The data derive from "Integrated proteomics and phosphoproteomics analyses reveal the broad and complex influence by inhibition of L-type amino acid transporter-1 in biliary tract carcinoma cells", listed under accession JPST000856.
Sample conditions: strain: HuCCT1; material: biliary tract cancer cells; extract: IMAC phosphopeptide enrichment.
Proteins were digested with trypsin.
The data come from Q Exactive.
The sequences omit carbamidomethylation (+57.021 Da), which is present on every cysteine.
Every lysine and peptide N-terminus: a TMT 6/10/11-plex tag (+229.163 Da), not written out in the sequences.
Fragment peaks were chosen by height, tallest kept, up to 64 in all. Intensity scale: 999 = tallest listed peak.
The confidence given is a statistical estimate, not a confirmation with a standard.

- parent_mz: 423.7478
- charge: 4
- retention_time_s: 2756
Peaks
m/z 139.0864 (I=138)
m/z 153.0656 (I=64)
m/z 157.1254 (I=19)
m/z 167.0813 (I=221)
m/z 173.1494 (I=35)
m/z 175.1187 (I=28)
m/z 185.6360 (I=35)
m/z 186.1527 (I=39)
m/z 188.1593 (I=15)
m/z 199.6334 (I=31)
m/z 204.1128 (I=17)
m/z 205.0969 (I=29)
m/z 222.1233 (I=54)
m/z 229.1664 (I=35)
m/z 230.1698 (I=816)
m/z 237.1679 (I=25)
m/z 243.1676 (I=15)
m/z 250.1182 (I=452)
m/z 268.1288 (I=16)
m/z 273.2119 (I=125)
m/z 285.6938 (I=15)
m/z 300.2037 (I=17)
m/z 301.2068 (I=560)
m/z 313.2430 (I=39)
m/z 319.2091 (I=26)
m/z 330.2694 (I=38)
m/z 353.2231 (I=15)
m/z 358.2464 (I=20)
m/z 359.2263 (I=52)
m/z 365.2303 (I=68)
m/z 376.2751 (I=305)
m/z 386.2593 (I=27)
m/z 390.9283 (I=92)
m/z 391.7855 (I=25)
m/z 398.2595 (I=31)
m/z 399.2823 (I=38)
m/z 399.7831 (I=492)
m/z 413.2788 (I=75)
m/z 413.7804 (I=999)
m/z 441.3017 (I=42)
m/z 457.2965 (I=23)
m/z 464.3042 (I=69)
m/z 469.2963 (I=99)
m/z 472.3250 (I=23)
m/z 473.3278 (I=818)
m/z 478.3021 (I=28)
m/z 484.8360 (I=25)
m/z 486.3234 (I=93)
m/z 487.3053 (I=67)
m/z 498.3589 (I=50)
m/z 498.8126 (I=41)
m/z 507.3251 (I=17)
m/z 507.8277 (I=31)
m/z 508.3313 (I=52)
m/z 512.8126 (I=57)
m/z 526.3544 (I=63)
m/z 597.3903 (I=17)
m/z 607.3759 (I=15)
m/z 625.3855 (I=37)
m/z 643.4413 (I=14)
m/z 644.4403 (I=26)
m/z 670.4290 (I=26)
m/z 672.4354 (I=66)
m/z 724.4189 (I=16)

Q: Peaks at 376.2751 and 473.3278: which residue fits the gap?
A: The interval measures 97.0527 and matches proline (P), residue mass 97.0528.

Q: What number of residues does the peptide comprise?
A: 9 residues long.

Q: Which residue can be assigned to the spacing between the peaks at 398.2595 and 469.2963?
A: The gap amounts to 71.0368; the matching residue is alanine (A) at residue mass 71.0371.

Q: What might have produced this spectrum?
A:
1. APAKES[Phospho]PPK, 0.99

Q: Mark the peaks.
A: 230.1698 is intact tag | 237.1679 is y2++ | 273.2119 is a1 | 285.6938 is y3++ | 301.2068 is b1 | 376.2751 is y1 | 398.2595 is b2 | 413.7804 is b4++ | 441.3017 is a3 | 469.2963 is b3 | 473.3278 is y2 | 478.3021 is b5++ | 487.3053 is internal-KE | 512.8126 is b6-H3PO4++ | 526.3544 is internal-PAK

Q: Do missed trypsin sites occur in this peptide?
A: The sequence shows 1: after K4.

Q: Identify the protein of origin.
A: Beta/gamma crystallin domain-containing protein 1 (CRYBG1, Q9Y4K1), residues 535 to 543.

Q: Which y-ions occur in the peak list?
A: y1, y2 and y3.